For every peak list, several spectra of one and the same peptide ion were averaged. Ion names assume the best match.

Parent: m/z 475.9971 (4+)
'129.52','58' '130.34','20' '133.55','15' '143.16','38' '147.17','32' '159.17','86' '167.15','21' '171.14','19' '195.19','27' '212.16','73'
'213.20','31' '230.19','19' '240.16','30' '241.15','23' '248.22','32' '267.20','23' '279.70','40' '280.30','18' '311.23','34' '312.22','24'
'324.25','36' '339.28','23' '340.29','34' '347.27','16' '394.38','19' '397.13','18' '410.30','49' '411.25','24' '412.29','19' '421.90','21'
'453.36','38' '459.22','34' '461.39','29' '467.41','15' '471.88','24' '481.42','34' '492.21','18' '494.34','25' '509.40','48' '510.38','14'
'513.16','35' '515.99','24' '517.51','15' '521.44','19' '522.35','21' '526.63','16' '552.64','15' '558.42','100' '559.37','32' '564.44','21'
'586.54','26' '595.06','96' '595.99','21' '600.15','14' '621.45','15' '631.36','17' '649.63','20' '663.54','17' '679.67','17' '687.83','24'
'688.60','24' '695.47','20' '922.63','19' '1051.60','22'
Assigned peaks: 147.17: y1 +K, 248.22: y2 +T, 347.27: y3 +V, 461.39: y4 +N, 558.42: y5 +P, 279.70: y5^2+, 695.47: y6 +H, 922.63: y8 +LN, 1051.60: y9 +E, 526.63: y9^2+, 595.06: y10^2+ +H, 397.13: y10^3+, 687.83: y11^2+ +W, 459.22: y11^3+, 492.21: y12^3+ +V, 515.99: y13^3+ +A, 240.16: b2-H2O, 410.30: b4-H2O, 509.40: b5-H2O, 663.54: b11-H2O^2+, 230.19: a2 or y2-H2O, 471.88: precursor-H2O^4+, 159.17: imm(W), 510.38: b5-H2O 13C, 559.37: y5 13C
Peptide: QEVAVWHELNHPNVTK (0.99)
Mods: none | Monoisotopic mass: 1899.9591 Da | Intensity explained: 46% | Stretches of unproven order: Q1-V3, L9-N10

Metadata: This one is from Zea mays. The fragments were produced by HCD. The fragment scans are low resolution (about ±0.5 m/z).